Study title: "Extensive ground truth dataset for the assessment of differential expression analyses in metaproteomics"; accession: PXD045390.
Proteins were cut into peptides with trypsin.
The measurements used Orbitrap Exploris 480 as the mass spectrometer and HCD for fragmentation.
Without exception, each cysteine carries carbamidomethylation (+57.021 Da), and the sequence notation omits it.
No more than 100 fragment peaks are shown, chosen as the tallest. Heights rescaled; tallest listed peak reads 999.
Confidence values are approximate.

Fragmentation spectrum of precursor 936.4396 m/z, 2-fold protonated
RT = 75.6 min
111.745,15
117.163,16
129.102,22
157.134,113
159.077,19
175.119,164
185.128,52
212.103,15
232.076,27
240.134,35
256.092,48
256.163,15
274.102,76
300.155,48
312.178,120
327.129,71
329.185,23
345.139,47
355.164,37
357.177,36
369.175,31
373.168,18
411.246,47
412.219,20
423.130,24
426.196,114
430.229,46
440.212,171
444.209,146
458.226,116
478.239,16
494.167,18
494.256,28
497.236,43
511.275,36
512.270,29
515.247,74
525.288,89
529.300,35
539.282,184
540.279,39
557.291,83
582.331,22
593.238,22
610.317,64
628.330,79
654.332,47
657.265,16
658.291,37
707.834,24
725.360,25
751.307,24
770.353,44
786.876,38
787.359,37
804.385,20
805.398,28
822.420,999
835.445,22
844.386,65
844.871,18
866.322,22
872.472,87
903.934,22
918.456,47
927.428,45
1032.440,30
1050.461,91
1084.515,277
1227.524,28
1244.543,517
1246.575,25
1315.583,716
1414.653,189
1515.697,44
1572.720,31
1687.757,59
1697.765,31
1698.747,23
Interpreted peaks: 175.119 (y1) | 312.178 (y2) | 411.246 (y3) | 525.288 (y4) | 654.332 (y5) | 725.360 (y6) | 822.420 (y7) | 1084.515 (y9) | 1244.543 (y10) | 1315.583 (y11) | 658.291 (y11 2+) | 1414.653 (y12) | 707.834 (y12 2+) | 1515.697 (y13) | 1572.720 (y14) | 786.876 (y14 2+) | 1687.757 (y15) | 844.386 (y15 2+) | 185.128 (b2) | 300.155 (b3) | 357.177 (b4) | 458.226 (b5) | 557.291 (b6) | 628.330 (b7) | 1050.461 (b10) | 1697.765 (b16) | 805.398 (y7-NH3) | 1227.524 (y10-NH3) | 440.212 (b5-H2O) | 539.282 (b6-H2O) | 610.317 (b7-H2O) | 770.353 (b8-H2O) | 1032.440 (b10-H2O) | 157.134 (a2) | 329.185 (a4) | 430.229 (a5) | 529.300 (a6) | 927.428 (precursor-H2O 2+) | 159.077 (int(GT)) | 232.076 (int(AC)) | 256.092 (int(DGT-H2O)) | 274.102 (int(DGT)) | 373.168 (int(DGTV)) | 423.130 (int(CFD)) | 494.167 (int(ACFD))
Candidate: AIDGTVACFDPAENVHR
Confidence in the match: confident, 99%
Formula: C79H122N24O27S; Calculated mass: 1870.8632 Da; Error: +0.8 ppm; Share of listed intensity explained: 80%; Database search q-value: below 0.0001; Neutral mass: 1870.865 Da; Stretches of unproven order: A1-I2, F9-D10